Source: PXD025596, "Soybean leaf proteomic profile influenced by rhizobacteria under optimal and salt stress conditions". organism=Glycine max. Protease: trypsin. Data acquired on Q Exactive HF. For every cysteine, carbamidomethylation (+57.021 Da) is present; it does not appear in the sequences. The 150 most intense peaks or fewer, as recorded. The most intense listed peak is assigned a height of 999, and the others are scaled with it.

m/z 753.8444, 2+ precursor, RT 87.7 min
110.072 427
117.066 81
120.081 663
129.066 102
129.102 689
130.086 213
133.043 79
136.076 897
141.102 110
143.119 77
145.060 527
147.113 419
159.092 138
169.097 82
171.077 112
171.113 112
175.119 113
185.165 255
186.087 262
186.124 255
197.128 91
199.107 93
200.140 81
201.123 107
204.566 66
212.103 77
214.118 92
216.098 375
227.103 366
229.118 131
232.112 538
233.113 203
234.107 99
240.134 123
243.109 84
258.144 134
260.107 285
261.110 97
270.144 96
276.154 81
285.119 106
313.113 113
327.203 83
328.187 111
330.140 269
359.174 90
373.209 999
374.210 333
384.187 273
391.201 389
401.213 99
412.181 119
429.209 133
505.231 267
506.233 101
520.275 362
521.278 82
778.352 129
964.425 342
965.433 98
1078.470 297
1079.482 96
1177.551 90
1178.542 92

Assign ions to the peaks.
[(117.066, "a2"), (120.081, "immonium F"), (129.066, "internal-GA"), (129.102, "y1-H2O"), (130.086, "y1-NH3"), (145.060, "b2"), (147.113, "y1"), (159.092, "immonium W"), (186.087, "internal-AN"), (186.124, "internal-NV-CO"), (199.107, "internal-PE-CO"), (214.118, "internal-NV"), (216.098, "b3"), (227.103, "internal-PE"), (243.109, "internal-GAN"), (258.144, "y2-H2O"), (276.154, "y2"), (313.113, "b4-NH3"), (330.140, "b4"), (373.209, "y3"), (374.210, "y3 iso1"), (401.213, "a5"), (412.181, "b5-NH3"), (429.209, "b5"), (520.275, "y4"), (521.278, "y4 iso1"), (778.352, "y6"), (1177.551, "y9")]

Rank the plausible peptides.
{"SGANVNWEEFPEK": "very strong, 99%"}

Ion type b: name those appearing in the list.
b2, b3, b4 and b5.